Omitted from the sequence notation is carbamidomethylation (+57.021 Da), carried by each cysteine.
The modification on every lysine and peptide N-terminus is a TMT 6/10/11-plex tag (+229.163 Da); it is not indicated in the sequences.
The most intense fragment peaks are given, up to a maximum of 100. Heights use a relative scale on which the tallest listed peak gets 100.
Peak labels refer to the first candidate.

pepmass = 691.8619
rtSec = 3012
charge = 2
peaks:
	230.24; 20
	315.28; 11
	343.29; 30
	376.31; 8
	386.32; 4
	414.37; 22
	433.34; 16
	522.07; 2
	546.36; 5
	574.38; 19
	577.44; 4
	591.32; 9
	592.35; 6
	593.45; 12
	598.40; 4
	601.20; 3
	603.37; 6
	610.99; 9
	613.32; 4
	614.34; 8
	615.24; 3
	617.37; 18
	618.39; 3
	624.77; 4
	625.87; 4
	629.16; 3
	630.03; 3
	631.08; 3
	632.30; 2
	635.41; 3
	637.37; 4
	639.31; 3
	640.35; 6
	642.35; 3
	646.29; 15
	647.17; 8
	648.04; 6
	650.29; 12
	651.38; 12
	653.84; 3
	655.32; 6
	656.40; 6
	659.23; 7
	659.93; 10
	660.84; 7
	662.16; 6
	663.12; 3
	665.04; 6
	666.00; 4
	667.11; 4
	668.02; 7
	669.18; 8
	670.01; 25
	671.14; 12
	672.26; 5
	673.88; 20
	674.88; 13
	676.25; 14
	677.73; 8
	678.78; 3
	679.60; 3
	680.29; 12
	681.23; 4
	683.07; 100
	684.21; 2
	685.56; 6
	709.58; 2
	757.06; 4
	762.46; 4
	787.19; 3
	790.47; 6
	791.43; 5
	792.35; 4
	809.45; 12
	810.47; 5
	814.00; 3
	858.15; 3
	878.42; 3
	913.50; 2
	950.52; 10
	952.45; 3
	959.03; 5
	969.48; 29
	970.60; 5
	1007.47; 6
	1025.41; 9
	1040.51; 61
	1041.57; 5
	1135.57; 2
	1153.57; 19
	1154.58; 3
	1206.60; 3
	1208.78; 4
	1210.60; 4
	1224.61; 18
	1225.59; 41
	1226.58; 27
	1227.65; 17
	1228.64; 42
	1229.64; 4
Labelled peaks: y1 +K 376.31; y2 +G 433.34; y3 +C 593.45; y5 +DT 809.45; y6 +C 969.48; y7 +A 1040.51; b1 +L 343.29; b2 +A 414.37; b3 +C 574.38; b5 +DT 790.47; b6 +C 950.52; b7 +G 1007.47; y6-NH3 952.45; a1 315.28; a2 386.32; a3 546.36; a5 762.46; precursor-H2O^2+ 683.07; y5 isotope 810.47; y6 isotope 970.60; y7 isotope 1041.57
Possible peptides:
  LACDTCGK (high, 98%)
Monoisotopic mass: 1381.7100 Da; Explained intensity: 37%; From protein: Ras-responsive element-binding protein 1 (RREB1, Q92766); Residues: 1393-1400; Organism: Homo sapiens; Observed mass: 1381.709 Da

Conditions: Species: Homo sapiens. Proteolytic enzyme: trypsin. Data were collected with CID fragmentation on Orbitrap Fusion Lumos. MS2 resolution: low (0.5 m/z tolerance).